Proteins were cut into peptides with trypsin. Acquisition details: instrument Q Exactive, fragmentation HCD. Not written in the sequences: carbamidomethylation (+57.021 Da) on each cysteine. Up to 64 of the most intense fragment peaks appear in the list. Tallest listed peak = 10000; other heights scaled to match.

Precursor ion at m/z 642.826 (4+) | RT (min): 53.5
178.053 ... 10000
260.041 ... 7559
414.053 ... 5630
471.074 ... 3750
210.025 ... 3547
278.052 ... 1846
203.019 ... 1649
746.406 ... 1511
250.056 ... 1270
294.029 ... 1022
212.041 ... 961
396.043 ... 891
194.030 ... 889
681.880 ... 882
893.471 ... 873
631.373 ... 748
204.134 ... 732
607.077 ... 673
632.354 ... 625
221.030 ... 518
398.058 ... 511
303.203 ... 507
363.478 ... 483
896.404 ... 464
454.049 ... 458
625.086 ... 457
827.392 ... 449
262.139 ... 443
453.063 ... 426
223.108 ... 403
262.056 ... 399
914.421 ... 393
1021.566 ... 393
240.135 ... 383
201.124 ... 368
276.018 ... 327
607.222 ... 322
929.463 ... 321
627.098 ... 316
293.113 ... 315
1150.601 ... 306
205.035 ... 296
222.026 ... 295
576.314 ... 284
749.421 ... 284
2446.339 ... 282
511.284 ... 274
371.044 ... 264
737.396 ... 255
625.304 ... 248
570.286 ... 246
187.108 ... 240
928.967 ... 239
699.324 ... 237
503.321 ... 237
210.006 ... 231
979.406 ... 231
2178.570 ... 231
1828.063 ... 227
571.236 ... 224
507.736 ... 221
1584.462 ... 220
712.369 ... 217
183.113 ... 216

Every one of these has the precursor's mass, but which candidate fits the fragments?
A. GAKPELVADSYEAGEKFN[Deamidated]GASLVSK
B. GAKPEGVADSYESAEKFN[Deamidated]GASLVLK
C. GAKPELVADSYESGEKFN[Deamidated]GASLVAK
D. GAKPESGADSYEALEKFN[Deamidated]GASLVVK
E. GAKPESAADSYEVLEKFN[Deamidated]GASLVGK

Answer E: GAKPESAADSYEVLEKFN[Deamidated]GASLVGK.

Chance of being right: 98%
Assignments: 746.406: y8 | 681.880: y13^2 | 893.471: y9 | 631.373: y7 | 204.134: y2 | 632.354: y12^2 | 303.203: y3 | 896.404: b10-H2O | 827.392: b9 | 914.421: b10 | 1021.566: y10 | 240.135: b3-NH3 | 929.463: y17^2+i | 1150.601: y11 | 511.284: y10^2 | 737.396: y14-H2O^2 | 570.286: b6 | 187.108: y2-NH3 | 928.967: y17^2 | 503.321: y5 | 712.369: b8